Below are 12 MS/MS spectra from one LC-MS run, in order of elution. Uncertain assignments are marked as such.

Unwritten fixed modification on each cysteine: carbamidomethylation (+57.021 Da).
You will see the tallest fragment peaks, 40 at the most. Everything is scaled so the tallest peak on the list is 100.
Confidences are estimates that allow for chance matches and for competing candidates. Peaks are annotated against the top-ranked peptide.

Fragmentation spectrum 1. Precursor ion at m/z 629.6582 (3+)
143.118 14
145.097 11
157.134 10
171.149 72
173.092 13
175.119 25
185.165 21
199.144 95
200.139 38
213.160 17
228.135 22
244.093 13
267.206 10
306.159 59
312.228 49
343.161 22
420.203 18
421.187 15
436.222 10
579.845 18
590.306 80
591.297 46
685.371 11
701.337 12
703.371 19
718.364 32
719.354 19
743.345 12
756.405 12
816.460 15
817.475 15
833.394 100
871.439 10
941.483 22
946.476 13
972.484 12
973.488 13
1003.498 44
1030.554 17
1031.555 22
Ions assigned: 175.119 (y_1+ +R), 306.159 (y_2+ +M), 420.203 (y_3+ +N), 590.306 (y_5+ +GL), 718.364 (y_6+ +Q), 833.394 (y_7+ +N[Deamidated]), 946.476 (y_8+ +L), 1003.498 (y_9+ +G), 199.144 (b_2+ +VV), 312.228 (b_3+ +I), 685.371 (b_7+), 756.405 (b_8+ +A), 941.483 (b_10+ +QG), 701.337 (y_6-NH3+), 171.149 (a_2+), 185.165 (int. VI-CO), 200.139 (int. LN-CO), 213.160 (int. VI), 228.135 (int. LN), 244.093 (int. N[Deamidated]Q)
Leading candidate: VVIVGCGAQGLN[Deamidated]QGLNMR (low); alternatively VVIVGCGAQGLNQGLN[Deamidated]MR (low)

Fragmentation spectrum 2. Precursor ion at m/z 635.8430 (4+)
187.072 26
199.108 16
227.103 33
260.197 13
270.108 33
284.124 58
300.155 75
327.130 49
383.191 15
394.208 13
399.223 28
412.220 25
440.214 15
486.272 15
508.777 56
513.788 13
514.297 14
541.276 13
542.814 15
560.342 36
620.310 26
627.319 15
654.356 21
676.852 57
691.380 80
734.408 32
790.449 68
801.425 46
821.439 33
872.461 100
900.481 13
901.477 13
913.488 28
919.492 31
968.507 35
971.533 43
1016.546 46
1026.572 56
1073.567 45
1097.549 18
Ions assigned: 260.197 (y_2+ +LK), 560.342 (y_5+ +TQA), 691.380 (y_6+ +M), 790.449 (y_7+ +V), 919.492 (y_8+ +E), 1016.546 (y_9+ +P), 508.777 (y_9++), 1073.567 (y_10+ +G), 913.488 (b_8+), 1026.572 (b_9+ +L), 513.788 (b_9++), 676.852 (b_13++), 901.477 (y_8-H2O+), 199.108 (b_2-NH3+), 801.425 (b_16-H2O++), 227.103 (int. PE), 270.108 (int. PGD), 284.124 (int. GPE), 327.130 (int. PGDG), 383.191 (int. LPGD), 440.214 (int. PGDGI)
Leading candidate: SKNYHIAVLPGDGIGPEVMTQALK picked at isotope +2 (fairly high)

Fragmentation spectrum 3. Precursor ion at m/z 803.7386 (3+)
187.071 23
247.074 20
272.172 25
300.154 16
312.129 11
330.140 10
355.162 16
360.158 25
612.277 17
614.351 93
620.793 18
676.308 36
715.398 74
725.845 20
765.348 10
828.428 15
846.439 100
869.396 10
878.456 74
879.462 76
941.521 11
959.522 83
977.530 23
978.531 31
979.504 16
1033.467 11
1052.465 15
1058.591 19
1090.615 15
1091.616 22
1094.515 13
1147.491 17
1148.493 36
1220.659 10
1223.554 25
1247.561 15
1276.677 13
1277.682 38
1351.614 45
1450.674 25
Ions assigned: 614.351 (y_5+), 715.398 (y_6+ +T), 846.439 (y_7+ +M), 959.522 (y_8+ +L), 1058.591 (y_9+ +V), 187.071 (b_2+ +DA), 300.154 (b_3+ +L), 765.348 (b_7+), 1094.515 (b_10+ +ITD), 1223.554 (b_11+ +E), 612.277 (b_11++), 1351.614 (b_12+ +Q), 676.308 (b_12++), 1450.674 (b_13+ +V), 725.845 (b_13++), 828.428 (y_7-H2O+), 941.521 (y_8-H2O+), 355.162 (int. PEQ)
Leading candidate: DALNN[Deamidated]VHITDEQVLMTPEQLK (low); alternatively DALN[Deamidated]NVHITDEQVLMTPEQLK (low)

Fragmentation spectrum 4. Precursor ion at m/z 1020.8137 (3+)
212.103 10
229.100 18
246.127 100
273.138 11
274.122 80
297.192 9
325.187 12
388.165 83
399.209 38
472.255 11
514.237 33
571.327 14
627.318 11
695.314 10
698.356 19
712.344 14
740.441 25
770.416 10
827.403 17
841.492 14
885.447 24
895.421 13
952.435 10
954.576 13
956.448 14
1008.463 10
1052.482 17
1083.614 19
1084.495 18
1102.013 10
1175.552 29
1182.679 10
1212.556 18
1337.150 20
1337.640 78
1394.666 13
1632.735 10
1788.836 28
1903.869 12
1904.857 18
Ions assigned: 399.209 (y_3+ +SHR), 514.237 (y_4+ +D), 627.318 (y_5+ +I), 698.356 (y_6+ +A), 827.403 (y_7+ +E), 956.448 (y_8+ +E), 1084.495 (y_9+ +Q), 1212.556 (y_10+ +Q), 1632.735 (y_13+ +CFL), 1788.836 (y_15+ +GV), 1903.869 (y_16+ +N[Deamidated]), 952.435 (y_16++), 1337.150 (y_24++), 274.122 (b_2+ +CL), 388.165 (b_3+ +N), 712.344 (b_7+), 695.314 (b_7-NH3+), 246.127 (a_2+), 212.103 (int. NP), 325.187 (int. LNP), 472.255 (int. PGGIF), 571.327 (int. PGGIFV), 1904.857 (y_16+ 13C)
Leading candidate: CLNPGGIFVAQN[Deamidated]GVCFLQQEEAIDSHR (fairly high)

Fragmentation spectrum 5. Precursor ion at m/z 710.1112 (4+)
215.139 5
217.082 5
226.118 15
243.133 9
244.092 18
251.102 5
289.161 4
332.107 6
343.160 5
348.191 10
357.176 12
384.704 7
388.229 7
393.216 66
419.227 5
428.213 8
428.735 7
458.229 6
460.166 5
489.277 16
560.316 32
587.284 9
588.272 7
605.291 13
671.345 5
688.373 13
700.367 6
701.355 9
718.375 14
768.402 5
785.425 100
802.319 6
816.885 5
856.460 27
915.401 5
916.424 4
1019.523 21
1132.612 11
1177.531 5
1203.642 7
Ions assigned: 289.161 (y_2+ +NR), 388.229 (y_3+ +V), 489.277 (y_4+ +T), 560.316 (y_5+ +A), 688.373 (y_6+ +Q), 785.425 (y_7+ +P), 393.216 (y_7++), 856.460 (y_8+ +A), 428.735 (y_8++), 1019.523 (y_9+ +Y), 1132.612 (y_10+ +L), 1203.642 (y_11+ +A), 243.133 (b_2+ +IE), 357.176 (b_3+ +N), 605.291 (b_5+ +TF), 718.375 (b_6+ +L), 1177.531 (b_10+), 671.345 (y_6-NH3+), 768.402 (y_7-NH3+), 384.704 (y_7-NH3++), 587.284 (b_5-H2O+), 700.367 (b_6-H2O+), 701.355 (b_6-NH3+), 215.139 (a_2+), 217.082 (int. SE), 226.118 (int. PQ), 244.092 (int. EN), 332.107 (int. SED), 343.160 (int. DQV), 348.191 (int. FLS), 419.227 (int. ALYA), 428.213 (int. DQLA), 460.166 (int. SEDQ)
Leading candidate: IENTFLSEDQVDQLALYAPQATVNR picked at isotope +2 (high)

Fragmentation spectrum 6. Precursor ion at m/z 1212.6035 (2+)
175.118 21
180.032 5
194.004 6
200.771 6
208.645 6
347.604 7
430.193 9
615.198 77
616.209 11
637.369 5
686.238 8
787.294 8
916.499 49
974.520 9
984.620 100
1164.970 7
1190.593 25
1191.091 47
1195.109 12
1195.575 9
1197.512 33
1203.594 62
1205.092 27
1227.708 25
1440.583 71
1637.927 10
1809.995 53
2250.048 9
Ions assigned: 175.118 (y_1+ +R), 984.620 (y_10+), 1227.708 (y_13+ +GAD), 1637.927 (y_17+), 1809.995 (y_19+ +AT), 615.198 (b_6+), 686.238 (b_7+ +A), 787.294 (b_8+ +T), 1197.512 (b_12+), 1440.583 (b_15+ +GAD), 2250.048 (b_24+), 1203.594 (p-H2O++)
Leading candidate: GFSGEDATPALEGADVVLISAGVAR plus a sodium ion in place of a proton (+21.982 Da), site not determined (low)

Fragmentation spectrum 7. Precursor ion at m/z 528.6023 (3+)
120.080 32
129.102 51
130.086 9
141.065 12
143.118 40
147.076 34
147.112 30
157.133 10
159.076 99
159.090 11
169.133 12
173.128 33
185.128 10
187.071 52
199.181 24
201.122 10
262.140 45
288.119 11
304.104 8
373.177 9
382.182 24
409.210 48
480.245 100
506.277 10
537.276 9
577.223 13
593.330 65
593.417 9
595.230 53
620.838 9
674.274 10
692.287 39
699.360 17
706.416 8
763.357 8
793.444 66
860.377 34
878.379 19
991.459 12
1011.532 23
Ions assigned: 147.112 (y_1+ +K), 262.140 (y_2+ +D), 409.210 (y_3+ +F), 480.245 (y_4+ +A), 593.330 (y_5+ +I), 706.416 (y_6+ +L), 793.444 (y_7+ +S), 699.360 (y_13++), 187.071 (b_2+ +DA), 288.119 (b_3+ +T), 595.230 (b_6+ +GID[Cation:Na]), 692.287 (b_7+ +P), 878.379 (b_9+ +VS), 991.459 (b_10+ +L), 129.102 (y_1-H2O+), 130.086 (y_1-NH3+), 577.223 (b_6-H2O+), 674.274 (b_7-H2O+), 860.377 (b_9-H2O+), 159.076 (a_2+), 157.133 (int. IA-CO), 173.128 (int. SL-CO), 185.128 (int. IA), 201.122 (int. SL), 120.080 (Imm-F)
Leading candidate: DATGIDPVSLIAFDK with a sodium ion in place of a proton (+21.982 Da) (unlocalised) (fairly high)

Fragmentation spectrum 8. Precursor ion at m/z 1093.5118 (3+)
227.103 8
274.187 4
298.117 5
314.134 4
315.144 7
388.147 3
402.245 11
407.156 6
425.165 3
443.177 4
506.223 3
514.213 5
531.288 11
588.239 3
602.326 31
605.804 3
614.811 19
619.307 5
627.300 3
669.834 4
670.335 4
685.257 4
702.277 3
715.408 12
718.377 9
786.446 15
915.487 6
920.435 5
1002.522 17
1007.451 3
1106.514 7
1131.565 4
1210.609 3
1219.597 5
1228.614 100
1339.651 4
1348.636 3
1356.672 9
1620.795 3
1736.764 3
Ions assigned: 274.187 (y_2+ +VR), 402.245 (y_3+ +Q), 531.288 (y_4+ +E), 602.326 (y_5+ +A), 715.408 (y_6+ +I), 786.446 (y_7+ +A), 915.487 (y_8+ +E), 1002.522 (y_9+ +S), 1131.565 (y_10+ +E), 1228.614 (y_11+ +P), 614.811 (y_11++), 1356.672 (y_12+ +Q), 619.307 (b_5+), 718.377 (b_6+ +V), 920.435 (b_8+ +SD), 1106.514 (b_9+ +W), 1219.597 (b_10+ +L), 1348.636 (b_11+ +E), 1736.764 (b_15+), 1210.609 (y_11-H2O+), 605.804 (y_11-H2O++), 1339.651 (y_12-NH3+), 669.834 (y_12-H2O++), 227.103 (int. PE), 314.134 (int. PES), 315.144 (int. WQ), 407.156 (int. YDQ), 443.177 (int. PESE), 506.223 (int. VYDQ), 514.213 (int. PESEA), 627.300 (int. PESEAI), 670.335 (y_12-H2O++ 13C)
Leading candidate: LVYDQVSDWLEN[Deamidated]TGDWQPESEAIAEQVR (medium); alternatively LVYDQVSDWLENTGDWQPESEAIAEQVR picked at isotope +1 (very low)

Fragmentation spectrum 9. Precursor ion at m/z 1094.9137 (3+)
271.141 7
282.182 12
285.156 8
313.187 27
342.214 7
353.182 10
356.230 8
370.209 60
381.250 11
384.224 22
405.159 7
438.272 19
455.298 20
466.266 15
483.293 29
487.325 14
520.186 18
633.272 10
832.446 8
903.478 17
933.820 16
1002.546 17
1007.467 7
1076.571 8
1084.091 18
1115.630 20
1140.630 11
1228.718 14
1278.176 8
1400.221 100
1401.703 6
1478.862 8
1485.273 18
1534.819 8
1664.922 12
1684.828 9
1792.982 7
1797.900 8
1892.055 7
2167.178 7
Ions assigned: 487.325 (y_4+), 832.446 (y_7+ +TED), 903.478 (y_8+ +A), 1002.546 (y_9+ +V), 1115.630 (y_10+ +I), 1228.718 (y_11+ +I), 1478.862 (y_13+ +HL), 1664.922 (y_15+ +GE), 1792.982 (y_16+ +Q), 1892.055 (y_17+ +V), 2167.178 (y_20+ +GFA), 1084.091 (y_20++), 1140.630 (y_21++ +I), 1400.221 (y_25++), 1485.273 (y_27++ +GL), 1534.819 (y_28++ +V), 313.187 (b_3+ +NVV), 370.209 (b_4+ +G), 483.293 (b_5+ +L), 353.182 (b_4-NH3+), 466.266 (b_5-NH3+), 342.214 (a_4+), 455.298 (a_5+), 285.156 (int. VQG), 405.159 (int. PFC), 520.186 (int. PFCD), 633.272 (int. PFCDI)
Leading candidate: NVVGLPFCDIGFAVQGEHLIIVATEDNLLK picked at isotope +1 (high)

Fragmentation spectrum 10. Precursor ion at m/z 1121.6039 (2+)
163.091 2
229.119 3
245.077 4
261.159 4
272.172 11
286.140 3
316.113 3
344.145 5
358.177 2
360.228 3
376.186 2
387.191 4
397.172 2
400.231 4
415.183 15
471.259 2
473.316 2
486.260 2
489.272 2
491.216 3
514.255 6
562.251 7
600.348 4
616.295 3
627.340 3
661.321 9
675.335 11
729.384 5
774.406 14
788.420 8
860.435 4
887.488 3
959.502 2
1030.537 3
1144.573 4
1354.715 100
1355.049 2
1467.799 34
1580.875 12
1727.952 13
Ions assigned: 272.172 (y_2+ +PR), 400.231 (y_3+ +Q), 600.348 (y_5+ +SL), 729.384 (y_6+ +E), 860.435 (y_7+ +M), 959.502 (y_8+ +V), 1030.537 (y_9+ +A), 1144.573 (y_10+ +N), 1354.715 (y_12+ +PL), 1467.799 (y_13+ +L), 1580.875 (y_14+ +I), 1727.952 (y_15+ +F), 286.140 (b_3+ +VAD), 415.183 (b_4+ +E), 514.255 (b_5+ +V), 661.321 (b_6+ +F), 774.406 (b_7+ +I), 887.488 (b_8+ +L), 397.172 (b_4-H2O+), 387.191 (a_4+), 486.260 (a_5+), 229.119 (int. EV), 245.077 (int. DE), 261.159 (int. FI), 316.113 (int. ADE), 344.145 (int. DEV), 358.177 (int. EVF-H2O), 360.228 (int. VFI), 376.186 (int. EVF), 473.316 (int. VFIL), 489.272 (int. EVFI), 491.216 (int. DEVF)
Leading candidate: VADEVFILPLNAVMESLQPR picked at isotope +1 (high)

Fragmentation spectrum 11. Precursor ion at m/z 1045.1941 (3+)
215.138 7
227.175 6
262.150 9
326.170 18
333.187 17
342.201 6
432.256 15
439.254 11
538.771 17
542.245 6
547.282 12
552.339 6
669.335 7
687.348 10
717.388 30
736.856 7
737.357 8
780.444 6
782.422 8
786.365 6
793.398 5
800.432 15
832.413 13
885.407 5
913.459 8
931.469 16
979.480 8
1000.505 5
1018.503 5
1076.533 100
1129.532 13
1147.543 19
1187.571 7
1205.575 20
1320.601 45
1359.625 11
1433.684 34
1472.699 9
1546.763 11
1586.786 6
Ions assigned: 262.150 (y_2+ +SR), 333.187 (y_3+ +A), 432.256 (y_4+ +V), 547.282 (y_5+ +D), 717.388 (y_7+ +GL), 832.413 (y_8+ +D), 979.480 (y_9+ +F), 1076.533 (y_10+ +P), 538.771 (y_10++), 1205.575 (y_11+ +E), 1320.601 (y_12+ +D), 1433.684 (y_13+ +L), 1546.763 (y_14+ +I), 215.138 (b_2+ +TL), 687.348 (b_6+), 800.432 (b_7+ +L), 931.469 (b_8+ +M), 1018.503 (b_9+ +S), 1147.543 (b_10+ +E), 1359.625 (b_12+ +PD), 1472.699 (b_13+ +L), 1187.571 (y_11-H2O+), 669.335 (b_6-H2O+), 782.422 (b_7-H2O+), 913.459 (b_8-H2O+), 1129.532 (b_10-H2O+), 227.175 (int. LL), 326.170 (int. PDL), 342.201 (int. DLL), 439.254 (int. PDLL), 552.339 (int. PDLLI)
Leading candidate: TLLCQALMSEPDLLILDEPFDGLDVASR picked at isotope +2 (high)

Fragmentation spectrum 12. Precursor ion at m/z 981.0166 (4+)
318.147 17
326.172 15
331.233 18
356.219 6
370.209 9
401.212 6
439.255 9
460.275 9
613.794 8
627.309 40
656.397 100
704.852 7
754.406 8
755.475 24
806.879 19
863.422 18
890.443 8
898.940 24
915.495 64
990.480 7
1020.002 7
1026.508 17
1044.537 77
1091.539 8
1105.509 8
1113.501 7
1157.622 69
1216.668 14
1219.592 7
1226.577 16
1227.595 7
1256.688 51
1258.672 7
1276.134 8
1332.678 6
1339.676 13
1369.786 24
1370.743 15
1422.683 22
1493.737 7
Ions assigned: 331.233 (y_3+ +LAK), 460.275 (y_4+ +E), 656.397 (y_6+ +PV), 915.495 (y_8+ +CV), 1044.537 (y_9+ +E), 1157.622 (y_10+ +L), 1256.688 (y_11+ +V), 1369.786 (y_12+ +L), 1113.501 (b_11+), 1226.577 (b_12+ +L), 613.794 (b_12++), 806.879 (b_16++), 863.422 (b_17++ +L), 898.940 (b_18++ +A), 1020.002 (b_20++ +LE), 1219.592 (b_25++), 1276.134 (b_26++ +L), 1332.678 (b_27++ +L), 704.852 (b_14-H2O++), 326.172 (int. PVE), 356.219 (int. Q[Deamidated]LL), 439.255 (int. PVEL)
Leading candidate: VQGRGDEAGDQLLSDALALEAAGAQ[Deamidated]LLVLECVPVELAK picked at isotope +1 (low); alternatively VQGRGDEAGDQLLSDALALEAAGAQLLVLECVPVELAK picked at isotope +2 (very low)

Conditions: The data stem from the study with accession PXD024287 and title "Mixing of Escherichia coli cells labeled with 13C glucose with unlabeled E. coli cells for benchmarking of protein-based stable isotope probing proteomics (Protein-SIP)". Derived from Escherichia coli. SDT lysis at 95 °C, FASP tryptic digestion; 400 ng peptides on a C18 precolumn and 50 cm PepMap C18 EASY-Spray column, 140 min gradient, Q Exactive Plus, MS1 resolution 70,000. Conditions of this sample: strain: K-12; material: cell pellet; medium: M9 minimal medium with glucose. Enzyme: trypsin. Mass spectrometer: Q Exactive Plus. Fragmentation method: HCD.